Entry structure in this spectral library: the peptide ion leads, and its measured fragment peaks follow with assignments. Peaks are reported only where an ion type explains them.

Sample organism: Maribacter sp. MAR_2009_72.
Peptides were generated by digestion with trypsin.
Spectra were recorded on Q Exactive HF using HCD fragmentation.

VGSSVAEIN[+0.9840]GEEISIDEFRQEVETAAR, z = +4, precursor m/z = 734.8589
-----
286.1403; 0.079 int IN[+0.9840]G
302.0999; 0.061 int N[+0.9840]GE
418.2389; 0.076 y4
431.1436; 0.056 int N[+0.9840]GEE
547.2847; 0.092 y5
603.8124; 0.122 y10 2+
612.2960; 0.076 b7-H2O
630.3118; 0.095 b7
646.3586; 0.075 y6
668.3373; 0.200 y11 2+
725.3879; 0.083 b8-H2O
725.8483; 0.496 y12 2+
743.3879; 0.087 b8
782.3911; 0.331 y13 2+
816.9020; 0.055 y14-H2O 2+
817.4062; 0.078 y14-NH3 2+
825.9076; 1.000 y14 2+
873.4529; 0.070 y15-H2O 2+
882.4511; 0.310 y15 2+
946.9697; 0.126 y16 2+
1011.5081; 0.055 y17 2+
1040.0122; 0.055 y18 2+
1044.4702; 0.076 b11
1097.5216; 0.181 y19 2+
1173.5273; 0.177 b12
-----
Conf.: 98%

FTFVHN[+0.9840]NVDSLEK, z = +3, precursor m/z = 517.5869
-----
110.0713; 0.190 imm(H)
120.0808; 1.000 imm(F)
129.1022; 0.288 y1-H2O
130.0862; 0.121 y1-NH3
147.1125; 0.177 y1
221.1281; 0.782 a2
249.1231; 0.186 b2
258.1430; 0.104 y2-H2O
276.1564; 0.033 y2
384.2011; 0.032 int FVH
476.2684; 0.044 y4
528.7502; 0.184 y9 2+
578.2846; 0.040 y10 2+
591.2968; 0.045 y5
642.8059; 0.039 y11-H2O 2+
651.8157; 0.106 y11 2+
702.3450; 0.058 y12 2+
804.4103; 0.052 y7
919.4343; 0.086 y8
1056.4901; 0.090 y9
-----
Conf.: 95%
Next best: FTFVHNN[+0.9840]VDSLEK | 5%

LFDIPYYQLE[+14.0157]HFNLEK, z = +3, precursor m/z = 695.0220
-----
147.1130; 0.476 y1
233.1650; 0.908 a2
261.1594; 0.513 b2
376.1864; 1.000 b3
787.4092; 0.333 y6
797.8975; 0.844 y12 2+
930.4644; 0.296 y7
1043.5529; 0.310 y8
1171.6096; 0.219 y9
1334.6722; 0.351 y10
-----
Conf.: 85%